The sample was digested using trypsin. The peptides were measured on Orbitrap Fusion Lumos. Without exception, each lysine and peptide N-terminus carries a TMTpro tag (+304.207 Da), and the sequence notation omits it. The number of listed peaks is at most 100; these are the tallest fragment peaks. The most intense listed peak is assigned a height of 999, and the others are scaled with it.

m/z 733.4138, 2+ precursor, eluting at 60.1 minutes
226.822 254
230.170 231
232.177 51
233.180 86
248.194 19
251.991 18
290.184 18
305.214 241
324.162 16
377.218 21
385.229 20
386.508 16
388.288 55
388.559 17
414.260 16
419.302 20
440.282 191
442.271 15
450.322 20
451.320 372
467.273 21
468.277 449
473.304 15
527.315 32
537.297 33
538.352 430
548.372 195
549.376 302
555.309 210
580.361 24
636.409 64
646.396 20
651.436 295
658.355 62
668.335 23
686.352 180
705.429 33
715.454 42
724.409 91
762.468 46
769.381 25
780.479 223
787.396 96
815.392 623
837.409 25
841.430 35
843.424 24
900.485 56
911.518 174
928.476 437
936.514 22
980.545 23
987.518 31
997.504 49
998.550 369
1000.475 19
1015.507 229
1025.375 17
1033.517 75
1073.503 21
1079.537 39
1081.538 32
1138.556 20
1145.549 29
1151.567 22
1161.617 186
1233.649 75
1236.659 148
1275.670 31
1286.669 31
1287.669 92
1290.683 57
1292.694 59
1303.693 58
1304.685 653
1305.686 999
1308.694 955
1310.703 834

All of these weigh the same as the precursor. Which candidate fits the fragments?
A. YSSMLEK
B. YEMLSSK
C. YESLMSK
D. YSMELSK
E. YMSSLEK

The answer is YSMELSK, option D. For the b and y ions, the match counts are 7 for A, 7 for B, 6 for C, 12 for D and 7 for E.

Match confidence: confident, 99%
Labelled peaks: whole tag = 305.214; a1 = 440.282; y1 = 451.320; b1 = 468.277; a2 = 527.315; b2-H2O = 537.297; y2 = 538.352; b2 = 555.309; y3 = 651.436; a3 = 658.355; b3-H2O = 668.335; b3 = 686.352; p-H2O²⁺ = 724.409; y4-H2O = 762.468; y4 = 780.479; a4 = 787.396; b4 = 815.392; a5 = 900.485; y5 = 911.518; b5 = 928.476; y6-H2O = 980.545; a6 = 987.518; b6-H2O = 997.504; y6 = 998.550; b6 = 1015.507